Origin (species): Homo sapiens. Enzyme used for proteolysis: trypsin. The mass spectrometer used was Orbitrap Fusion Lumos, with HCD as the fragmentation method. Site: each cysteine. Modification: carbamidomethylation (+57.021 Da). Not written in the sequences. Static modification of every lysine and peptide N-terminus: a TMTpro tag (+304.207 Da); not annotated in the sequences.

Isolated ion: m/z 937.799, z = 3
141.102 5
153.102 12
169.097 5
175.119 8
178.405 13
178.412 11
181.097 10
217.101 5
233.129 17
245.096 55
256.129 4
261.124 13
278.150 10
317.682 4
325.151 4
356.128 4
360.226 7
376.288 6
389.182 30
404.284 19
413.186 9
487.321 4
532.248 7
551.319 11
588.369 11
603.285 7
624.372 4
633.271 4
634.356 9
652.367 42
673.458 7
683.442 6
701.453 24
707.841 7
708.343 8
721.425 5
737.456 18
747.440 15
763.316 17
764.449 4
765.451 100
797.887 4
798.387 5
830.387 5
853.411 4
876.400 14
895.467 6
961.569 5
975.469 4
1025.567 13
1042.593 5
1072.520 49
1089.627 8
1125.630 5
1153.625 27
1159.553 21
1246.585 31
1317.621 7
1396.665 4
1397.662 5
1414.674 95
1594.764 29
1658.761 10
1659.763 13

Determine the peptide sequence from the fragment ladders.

A neutral mass of 2810.375 Da follows from the precursor at m/z 937.799 with charge 3+.

y series, C-terminal end first, starting from the mass of water plus a proton (19.018):
y1 175.119: +156.101 = R
y? 532.248: +357.129 = a gap (residues unknown)
y? 603.285: +71.037 = A
y? 763.316: +160.031 = C(+57.02)
y? 876.400: +113.084 = L/I
y? 975.469: +99.069 = V
y? 1072.520: +97.051 = P
y? 1159.553: +87.033 = S
y? 1246.585: +87.032 = S
y? 1317.621: +71.036 = A
y? 1414.674: +97.053 = P
y? 1658.761: +244.087 = a mass that would fit D + E, or M(+15.99) + P
From the end of the y ladder to the whole peptide (MH+): 1152.62 = a gap (residues unknown)

b series read N-terminus first; origin at a proton (1.007):
b1 404.284: +403.277 = V with the terminal +304.21
b2 551.319: +147.035 = M(+15.99)
b3 652.367: +101.048 = T
b4 765.451: +113.084 = L/I
b6 1025.567: +260.116 = a mass that would fit L/I + M(+15.99), or P + Y
b7 1153.625: +128.058 = Q

Putting the steps together: VM(ox)TL[260.116 Da]Q[244.087 Da]PASSPVLCA[357.129 Da]R. This is not a full sequence. Each L may be isoleucine.

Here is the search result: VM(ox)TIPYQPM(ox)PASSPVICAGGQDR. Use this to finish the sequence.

260.116 Da is PY, whose residues add up to 260.116.
244.087 Da is PM(ox), whose residues add up to 244.088.
357.129 Da is GGQD, whose residues add up to 357.128.
Calculated mass 2810.373 Da; observed 2810.375 Da.

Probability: 0.99
Fragment annotation: 765.451 b4, 1414.674 y14, 245.096 int. PM(ox), 1072.520 y10, 652.367 b3, 1246.585 y12, 389.182 int. PYQ, 1594.764 y16-CH4SO, 1153.625 b7, 701.453 b4-CH4SO, 1159.553 y11, 404.284 b1, 737.456 a4, 233.129 int. PY-CO, 763.316 y7, 747.440 b4-H2O, 876.400 y8, 1659.763 y16 13C, 261.124 int. PY, 1025.567 b6, 551.319 b2, 588.369 b3-CH4SO, 1658.761 y16, 413.186 int. PM(ox)PA, 634.356 b3-H2O, 708.343 y14++ 13C, 1089.627 b7-CH4SO, 175.119 y1, 707.841 y14++, 532.248 y5, 603.285 y6, 1317.621 y13, 376.288 a1, 217.101 int. PM(ox)-CO, 961.569 b6-CH4SO, 1397.662 y14-H2O 13C, 1125.630 a7, 169.097 int. PA, 141.102 int. PA-CO, 256.129 int. PAS, 975.469 y9, 624.372 a3, 1396.665 y14-H2O, 633.271 int. PYQPM(ox), 487.321 b2-CH4SO